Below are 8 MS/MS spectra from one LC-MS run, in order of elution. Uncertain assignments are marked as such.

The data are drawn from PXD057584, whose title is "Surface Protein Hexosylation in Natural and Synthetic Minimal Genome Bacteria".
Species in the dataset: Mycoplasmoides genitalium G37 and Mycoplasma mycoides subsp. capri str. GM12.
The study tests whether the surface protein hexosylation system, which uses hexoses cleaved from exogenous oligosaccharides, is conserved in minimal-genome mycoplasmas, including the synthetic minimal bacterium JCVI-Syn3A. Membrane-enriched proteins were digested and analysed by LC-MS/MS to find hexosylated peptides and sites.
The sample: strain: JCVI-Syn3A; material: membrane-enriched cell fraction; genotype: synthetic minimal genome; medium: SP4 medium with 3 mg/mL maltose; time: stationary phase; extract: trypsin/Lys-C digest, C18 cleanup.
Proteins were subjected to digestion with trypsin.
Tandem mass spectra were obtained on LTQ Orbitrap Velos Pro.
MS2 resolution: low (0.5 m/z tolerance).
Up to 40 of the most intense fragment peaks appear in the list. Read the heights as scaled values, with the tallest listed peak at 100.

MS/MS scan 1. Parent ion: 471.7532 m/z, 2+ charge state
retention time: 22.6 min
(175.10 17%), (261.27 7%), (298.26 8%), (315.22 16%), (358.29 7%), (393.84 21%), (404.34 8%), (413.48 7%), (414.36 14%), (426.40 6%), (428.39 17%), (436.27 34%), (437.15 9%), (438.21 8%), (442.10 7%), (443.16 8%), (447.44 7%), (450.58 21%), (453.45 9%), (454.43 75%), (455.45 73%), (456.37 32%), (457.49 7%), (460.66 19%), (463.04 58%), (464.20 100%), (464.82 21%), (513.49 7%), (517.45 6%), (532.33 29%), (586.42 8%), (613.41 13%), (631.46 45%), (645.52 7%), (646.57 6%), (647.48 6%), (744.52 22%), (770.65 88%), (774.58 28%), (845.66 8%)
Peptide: PAEQLTQR
Est. probability: 90%
Competing matches: -
Elemental formula: C39H67N13O14; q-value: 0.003; Order not shown by the fragments: P1-A2, T6-Q7
Peak labels: 175.10 = y1, 298.26 = b3, 404.34 = y3, 414.36 = y7-H2O++, 426.40 = b4, 463.04 = prec-H2O++, 517.45 = y4, 645.52 = y5, 774.58 = y6

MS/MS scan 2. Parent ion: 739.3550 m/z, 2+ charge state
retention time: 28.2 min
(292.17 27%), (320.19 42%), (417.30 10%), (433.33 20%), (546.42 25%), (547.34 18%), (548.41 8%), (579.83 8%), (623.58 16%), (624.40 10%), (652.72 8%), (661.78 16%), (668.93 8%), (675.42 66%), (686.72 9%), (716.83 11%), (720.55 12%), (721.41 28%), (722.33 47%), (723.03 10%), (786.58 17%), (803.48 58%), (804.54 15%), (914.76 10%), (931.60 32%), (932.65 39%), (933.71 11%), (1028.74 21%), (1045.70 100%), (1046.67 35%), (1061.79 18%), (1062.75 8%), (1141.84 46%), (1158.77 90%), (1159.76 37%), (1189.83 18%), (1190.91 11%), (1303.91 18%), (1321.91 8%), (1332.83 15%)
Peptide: (cam)-VYLNQQEEQNR
Est. probability: 90%
Competing matches: -
Elemental formula: C61H96N20O23; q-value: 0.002; Order not shown by the fragments: none
Peak labels: 292.17 = a2, 320.19 = b2, 417.30 = y3, 433.33 = b3, 546.42 = y4, 579.83 = y9++, 661.78 = y10++, 675.42 = y5, 786.58 = b6-NH3 or y6-NH3, 803.48 = y6, 804.54 = y6 13C, 931.60 = y7, 932.65 = b7, 933.71 = b7 13C, 1045.70 = y8, 1046.67 = y8 13C, 1061.79 = b8, 1062.75 = b8 13C, 1158.77 = y9, 1159.76 = y9 13C, 1189.83 = b9, 1190.91 = b9 13C, 1303.91 = b10, 1321.91 = y10

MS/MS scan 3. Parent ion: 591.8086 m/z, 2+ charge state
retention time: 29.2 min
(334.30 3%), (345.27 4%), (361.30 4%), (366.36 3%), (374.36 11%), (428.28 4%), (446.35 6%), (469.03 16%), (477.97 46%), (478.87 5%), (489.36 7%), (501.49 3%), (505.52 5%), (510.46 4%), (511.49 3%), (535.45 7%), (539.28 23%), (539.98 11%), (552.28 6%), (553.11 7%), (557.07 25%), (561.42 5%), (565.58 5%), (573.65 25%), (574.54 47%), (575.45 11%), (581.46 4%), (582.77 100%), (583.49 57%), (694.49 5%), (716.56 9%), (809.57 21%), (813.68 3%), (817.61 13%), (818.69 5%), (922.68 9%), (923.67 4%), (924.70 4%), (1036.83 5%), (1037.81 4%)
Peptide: LDHTNIDINK
Est. probability: 99%
Competing matches: -
Elemental formula: C50H83N15O18; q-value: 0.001; Order not shown by the fragments: N9-K10
Peak labels: 366.36 = b3, 374.36 = y3, 469.03 = y8-H2O++, 477.97 = y8++, 489.36 = y4, 535.45 = y9++, 581.46 = b5, 582.77 = prec-H2O++, 694.49 = b6, 716.56 = y6, 809.57 = b7, 817.61 = y7, 818.69 = y7 13C, 922.68 = b8, 923.67 = b8 13C

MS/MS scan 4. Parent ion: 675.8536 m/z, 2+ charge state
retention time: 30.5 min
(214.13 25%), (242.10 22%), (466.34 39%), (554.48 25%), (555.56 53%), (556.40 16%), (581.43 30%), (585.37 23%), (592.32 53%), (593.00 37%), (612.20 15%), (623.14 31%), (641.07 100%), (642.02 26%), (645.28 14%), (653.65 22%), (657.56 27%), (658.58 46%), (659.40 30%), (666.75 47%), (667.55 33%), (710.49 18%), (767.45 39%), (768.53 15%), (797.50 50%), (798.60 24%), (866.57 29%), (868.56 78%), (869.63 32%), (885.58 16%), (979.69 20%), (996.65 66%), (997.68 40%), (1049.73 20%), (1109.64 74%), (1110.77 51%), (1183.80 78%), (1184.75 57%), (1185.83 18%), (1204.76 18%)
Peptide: (cam)-ALLQASEDYRK
Est. probability: 80%
Competing matches: something else (prob. 20%)
Peak labels: 214.13 = a2, 466.34 = y3, 554.48 = b5, 555.56 = y9++, 581.43 = y4, 612.20 = y10++, 666.75 = prec-H2O++, 710.49 = y5, 797.50 = y6, 798.60 = y6 13C, 868.56 = y7, 869.63 = y7 13C, 885.58 = b8, 996.65 = y8, 997.68 = y8 13C, 1109.64 = y9, 1110.77 = y9 13C, 1204.76 = b10 or y10-H2O

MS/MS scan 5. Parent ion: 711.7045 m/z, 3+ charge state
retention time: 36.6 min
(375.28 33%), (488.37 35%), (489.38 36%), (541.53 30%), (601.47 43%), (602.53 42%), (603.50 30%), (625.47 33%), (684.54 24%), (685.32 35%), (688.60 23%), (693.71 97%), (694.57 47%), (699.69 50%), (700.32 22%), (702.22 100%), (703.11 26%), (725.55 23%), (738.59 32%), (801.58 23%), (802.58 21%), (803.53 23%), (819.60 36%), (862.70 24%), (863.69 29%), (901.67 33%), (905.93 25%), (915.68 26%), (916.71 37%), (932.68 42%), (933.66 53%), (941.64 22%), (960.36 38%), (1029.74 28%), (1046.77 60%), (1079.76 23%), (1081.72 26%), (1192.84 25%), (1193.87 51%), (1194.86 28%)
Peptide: not identified

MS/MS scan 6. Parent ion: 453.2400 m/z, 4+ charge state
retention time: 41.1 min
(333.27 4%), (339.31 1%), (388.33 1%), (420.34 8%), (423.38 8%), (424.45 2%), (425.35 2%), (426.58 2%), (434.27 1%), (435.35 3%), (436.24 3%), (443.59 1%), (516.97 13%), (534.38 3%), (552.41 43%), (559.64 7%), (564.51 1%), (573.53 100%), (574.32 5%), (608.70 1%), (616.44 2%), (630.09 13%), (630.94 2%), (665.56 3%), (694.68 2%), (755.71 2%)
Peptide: VDHIEHVSDLLEYLK
Est. probability: 90%
Competing matches: -
Elemental formula: C82H128N20O26; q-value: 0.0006; Order not shown by the fragments: V1-D9, Y13-K15
Peak labels: 333.27 = y5++, 423.38 = y3, 424.45 = y3 13C, 516.97 = b9++, 534.38 = y4-H2O, 552.41 = y4, 573.53 = b10++, 630.09 = b11++, 665.56 = y5, 694.68 = b12++

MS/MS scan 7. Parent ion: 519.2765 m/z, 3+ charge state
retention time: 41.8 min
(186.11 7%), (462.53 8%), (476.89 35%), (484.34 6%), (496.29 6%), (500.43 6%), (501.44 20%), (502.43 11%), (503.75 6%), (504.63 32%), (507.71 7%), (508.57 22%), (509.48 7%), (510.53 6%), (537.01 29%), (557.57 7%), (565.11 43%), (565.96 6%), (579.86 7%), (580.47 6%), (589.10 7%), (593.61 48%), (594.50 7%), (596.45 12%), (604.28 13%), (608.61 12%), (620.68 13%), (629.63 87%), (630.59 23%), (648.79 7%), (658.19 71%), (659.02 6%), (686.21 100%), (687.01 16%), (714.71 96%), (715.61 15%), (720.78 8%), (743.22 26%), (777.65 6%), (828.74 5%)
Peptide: no peptide assigned

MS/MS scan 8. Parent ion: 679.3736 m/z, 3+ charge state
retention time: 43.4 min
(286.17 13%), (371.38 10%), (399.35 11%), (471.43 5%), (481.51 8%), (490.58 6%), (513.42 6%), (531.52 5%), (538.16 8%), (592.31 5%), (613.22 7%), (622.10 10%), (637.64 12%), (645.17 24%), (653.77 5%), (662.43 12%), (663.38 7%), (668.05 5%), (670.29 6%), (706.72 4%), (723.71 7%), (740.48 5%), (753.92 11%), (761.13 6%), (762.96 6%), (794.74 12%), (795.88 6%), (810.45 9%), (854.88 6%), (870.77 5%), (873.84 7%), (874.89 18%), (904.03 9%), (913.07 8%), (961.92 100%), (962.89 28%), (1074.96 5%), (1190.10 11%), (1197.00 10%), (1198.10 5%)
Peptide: IVN(deam)GQPALWDSPLILVDGK
Est. probability: 35%
Competing matches: IVNGQ(deam)PALWDSPLILVDGK (prob. 5%); something else (prob. 60%)
These differ only in where the modification sits.
Peak labels for the first candidate: 471.43 = y9++, 622.10 = y11++, 740.48 = y7-NH3, 854.88 = y16++, 961.92 = y18++